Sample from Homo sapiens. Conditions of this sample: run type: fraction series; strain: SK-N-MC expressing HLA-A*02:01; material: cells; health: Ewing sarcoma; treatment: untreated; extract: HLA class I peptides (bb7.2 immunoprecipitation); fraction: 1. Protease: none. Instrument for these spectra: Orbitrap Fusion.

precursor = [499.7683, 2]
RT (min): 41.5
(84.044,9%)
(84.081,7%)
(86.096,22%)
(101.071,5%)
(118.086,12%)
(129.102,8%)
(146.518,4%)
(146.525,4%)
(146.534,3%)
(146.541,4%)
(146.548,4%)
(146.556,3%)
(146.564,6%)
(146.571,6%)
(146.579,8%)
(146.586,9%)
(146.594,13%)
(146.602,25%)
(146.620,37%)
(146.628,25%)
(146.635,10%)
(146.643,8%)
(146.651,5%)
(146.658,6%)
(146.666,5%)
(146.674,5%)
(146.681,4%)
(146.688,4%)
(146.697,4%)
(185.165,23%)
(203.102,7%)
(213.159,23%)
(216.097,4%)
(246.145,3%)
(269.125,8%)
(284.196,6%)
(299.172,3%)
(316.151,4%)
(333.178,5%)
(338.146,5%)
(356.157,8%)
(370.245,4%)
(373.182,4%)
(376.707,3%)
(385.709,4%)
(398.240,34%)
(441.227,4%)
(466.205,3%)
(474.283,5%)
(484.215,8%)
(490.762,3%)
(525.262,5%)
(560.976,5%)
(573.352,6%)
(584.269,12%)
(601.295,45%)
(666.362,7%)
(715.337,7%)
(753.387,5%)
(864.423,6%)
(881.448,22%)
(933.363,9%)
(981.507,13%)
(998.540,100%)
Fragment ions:
- 118.09: y1 +V
- 246.15: y2 +Q
- 333.18: y3 +S
- 601.30: y6 +PGN
- 715.34: y7 +N
- 213.16: b2 +VL
- 284.20: b3 +A
- 398.24: b4 +N
- 666.36: b7 +PGN
- 753.39: b8 +S
- 881.45: b9 +Q
- 316.15: y3-NH3
- 584.27: y6-NH3
- 864.42: b9-NH3
- 185.17: a2
- 370.25: a4
- 490.76: prec-H2O(2+)
- 269.13: int. NPG
- 299.17: int. LAN
- 356.16: int. PGNS
- 484.22: int. PGNSQ
- 84.04: imm. Q-NH3
- 86.10: imm. L/I
- 101.07: imm. Q
Assignment: VLANPGNSQV (99%)
Elemental formula: C42H71N13O15
Calculated mass: 997.5193 Da
Explained intensity: 42%
Cleavages seen: 6 of 9
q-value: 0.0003
Protein: Importin subunit beta-1 (KPNB1, Q14974)
Protein's organism: Homo sapiens
Precursor neutral mass: 997.522 Da